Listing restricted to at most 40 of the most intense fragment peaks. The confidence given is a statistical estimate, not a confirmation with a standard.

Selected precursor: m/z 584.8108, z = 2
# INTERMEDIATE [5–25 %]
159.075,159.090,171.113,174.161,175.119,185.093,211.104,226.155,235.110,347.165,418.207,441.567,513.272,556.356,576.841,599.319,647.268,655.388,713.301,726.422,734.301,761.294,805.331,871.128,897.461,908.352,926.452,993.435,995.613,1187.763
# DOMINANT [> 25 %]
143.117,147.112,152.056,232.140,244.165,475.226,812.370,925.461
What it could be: {"C[Pyro-carbamidomethyl]RDANLVLPK": 0.35}
Observed mass: 1167.607 Da
Peak identities: 147.11: y1, 226.16: y2-H2O, 244.17: y2, 713.30: b6, 812.37: b7, 897.46: a8, 925.46: b8

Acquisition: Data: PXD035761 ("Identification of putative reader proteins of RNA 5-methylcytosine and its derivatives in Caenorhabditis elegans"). The material is from Caenorhabditis elegans. Sample conditions: material: whole worm lysate, RNA bait pulldown; time: gravid adult; medium: NGM plates with E. coli HB101. For digestion, trypsin was used. For these measurements the instrument was Q Exactive. The software merged each recognised isotope cluster into one peak at charge 1.